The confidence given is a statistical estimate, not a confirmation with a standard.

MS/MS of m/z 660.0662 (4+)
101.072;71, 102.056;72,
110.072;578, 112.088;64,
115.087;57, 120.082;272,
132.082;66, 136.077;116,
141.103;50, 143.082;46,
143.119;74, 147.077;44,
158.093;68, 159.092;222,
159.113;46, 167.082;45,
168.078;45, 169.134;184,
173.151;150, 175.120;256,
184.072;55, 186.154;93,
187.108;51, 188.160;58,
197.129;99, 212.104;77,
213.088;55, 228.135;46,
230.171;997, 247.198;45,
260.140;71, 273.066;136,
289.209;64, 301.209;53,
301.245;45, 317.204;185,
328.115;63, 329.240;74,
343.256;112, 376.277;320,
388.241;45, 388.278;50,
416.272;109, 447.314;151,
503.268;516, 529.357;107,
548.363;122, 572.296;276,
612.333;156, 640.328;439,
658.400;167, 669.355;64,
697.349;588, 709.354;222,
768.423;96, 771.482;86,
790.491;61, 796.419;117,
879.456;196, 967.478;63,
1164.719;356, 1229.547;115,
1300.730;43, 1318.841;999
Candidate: [TMT6plex]-SADHGVTWEPVSGFNDHPNWR
Assignment confidence: almost certain, 99%
Modified residues: a TMT 6/10/11-plex tag on the N-terminus | Monoisotopic mass: 2636.2359 Da | Matched intensity: 58% | Cleavages seen: 10 of 20 | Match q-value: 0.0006 | Measured neutral mass: 2636.236 Da | Stretches of unproven order: T7-V11, S12-D16, P18-W20
Assigned peaks: 102.06 is imm. E | 110.07 is imm. H | 112.09 is imm. R-NH3 | 120.08 is imm. F | 158.09 is y1-NH3+ | 159.09 is imm. W | 159.11 is internal VS-CO | 169.13 is internal PV-CO | 175.12 is y1+ | 187.11 is internal VS | 197.13 is internal PV | 212.10 is internal PN | 230.17 is intact tag | 289.21 is a1+ | 317.20 is b1+ | 388.24 is b2+ | 503.27 is b3+ | 572.30 is y4+ | 612.33 is a4+ | 640.33 is b4+ | 669.36 is a5+ | 697.35 is b5+ | 709.35 is y5+ | 768.42 is a6+ | 796.42 is b6+ | 879.46 is b7-H2O+ | 1229.55 is y10+

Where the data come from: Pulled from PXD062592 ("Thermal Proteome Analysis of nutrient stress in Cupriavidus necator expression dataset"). Origin (species): Cupriavidus necator H16. Sample details: strain: H16; material: cells. The digesting enzyme was trypsin. Mass spectrometer: Q Exactive. These are deconvoluted peaks, so an ion of higher charge, the precursor included, can appear at its 1+ m/z.